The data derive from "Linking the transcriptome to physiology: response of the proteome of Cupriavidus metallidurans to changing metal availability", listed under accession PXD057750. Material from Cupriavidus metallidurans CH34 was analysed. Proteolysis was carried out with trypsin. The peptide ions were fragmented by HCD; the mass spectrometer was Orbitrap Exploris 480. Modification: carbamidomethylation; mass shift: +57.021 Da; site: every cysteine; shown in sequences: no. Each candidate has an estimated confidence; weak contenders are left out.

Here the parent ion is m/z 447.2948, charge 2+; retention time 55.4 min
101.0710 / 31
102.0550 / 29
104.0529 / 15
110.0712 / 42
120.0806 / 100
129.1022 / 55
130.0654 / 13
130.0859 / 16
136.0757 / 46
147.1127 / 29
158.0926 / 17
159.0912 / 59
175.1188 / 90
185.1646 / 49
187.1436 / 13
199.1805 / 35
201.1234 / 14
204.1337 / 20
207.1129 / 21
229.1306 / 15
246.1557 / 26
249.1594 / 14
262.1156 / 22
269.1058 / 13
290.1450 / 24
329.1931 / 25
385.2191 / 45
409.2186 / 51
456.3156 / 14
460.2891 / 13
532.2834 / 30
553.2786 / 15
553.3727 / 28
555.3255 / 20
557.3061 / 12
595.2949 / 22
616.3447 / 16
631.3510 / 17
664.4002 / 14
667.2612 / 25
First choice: LVQPPLVK [fairly confident, 90%]
Modified residues: none | Chemical formula: C43H76N10O10 | Calculated mass: 892.5746 Da | Bond coverage: 3 of 7 | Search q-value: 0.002 | Protein match: tRNA (guanine-N(7)-)-methyltransferase (trmB, Q1LJU9) | Protein positions: 179-186 | Observed mass: 892.575 Da | Order not fixed by the main ion series: L1-Q3, P5-V7
Marked peaks:
147.1127  y1
456.3156  y4
553.3727  y5
129.1022  y1-H2O
130.0859  y1-NH3
664.4002  y6-NH3
185.1646  a2
101.0710  immonium Q
Likely co-fragmented peptide: RVEIGSTWYAR, charge 3, m/z 446.57; its peaks: y1 175.1188, y2 246.1557, b3 385.2191, y3 409.2186, b5 555.3255, y4 595.2949